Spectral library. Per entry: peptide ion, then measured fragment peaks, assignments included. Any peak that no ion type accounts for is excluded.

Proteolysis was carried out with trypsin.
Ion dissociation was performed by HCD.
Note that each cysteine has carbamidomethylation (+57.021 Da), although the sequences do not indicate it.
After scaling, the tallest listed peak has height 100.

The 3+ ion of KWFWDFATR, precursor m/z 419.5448
88.04 / 7 <Imm-D>
112.09 / 2 <Imm-R-NH3>
120.08 / 100 <Imm-F>
158.09 / 5 <b2^2>
159.09 / 30 <Imm-W>
175.12 / 16 <y1>
247.64 / 2 <y4^2>
259.14 / 4 <y2-NH3>
276.17 / 19 <y2>
298.15 / 5 <b2-NH3>
315.18 / 4 <b2>
329.19 / 2 <y3-H2O>
347.20 / 34 <y3>
449.18 / 3 <internal FWD>
462.25 / 6 <b3>
494.27 / 19 <y4>
591.29 / 2 <y5-H2O>
609.30 / 9 <y5>
763.35 / 5 <b5>
Match probability: 0.99